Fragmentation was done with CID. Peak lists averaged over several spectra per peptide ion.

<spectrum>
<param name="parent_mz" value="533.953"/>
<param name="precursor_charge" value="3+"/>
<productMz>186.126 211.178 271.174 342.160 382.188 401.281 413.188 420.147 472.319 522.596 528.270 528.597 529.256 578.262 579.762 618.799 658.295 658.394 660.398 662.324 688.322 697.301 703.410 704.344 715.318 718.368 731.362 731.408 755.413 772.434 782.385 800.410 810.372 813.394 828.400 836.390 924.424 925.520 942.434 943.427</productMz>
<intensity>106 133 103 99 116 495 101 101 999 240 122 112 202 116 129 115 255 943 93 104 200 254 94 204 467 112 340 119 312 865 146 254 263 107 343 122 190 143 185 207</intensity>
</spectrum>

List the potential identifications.
HPFFEGLNWALIR, probability 99%

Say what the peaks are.
271.174 = y2-NH3, 382.188 = b3, 401.281 = y3, 472.319 = y4, 528.270 = precursor-NH3+++, 528.597 = precursor-NH3+++ M+1, 529.256 = b4, 578.262 = PFFEG internal, 658.295 = b5, 658.394 = y5, 697.301 = b6-H2O, 704.344 = b12-H2O++, 715.318 = b6, 755.413 = y6-NH3, 772.434 = y6, 800.410 = precursor++, 810.372 = b7-H2O, 828.400 = b7, 924.424 = b8-H2O, 925.520 = y8-NH3, 942.434 = b8, 943.427 = b8 M+1

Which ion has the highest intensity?
For m/z 472.319, the assignment is y4: the last 4 residues (ALIR), charge 1+.

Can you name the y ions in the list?
y3, y4, y5 and y6.

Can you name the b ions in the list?
b3, b4, b5, b6, b7 and b8.

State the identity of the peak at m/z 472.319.
The signal at m/z 472.319 corresponds to y4, namely the last 4 residues (ALIR), charge 1+.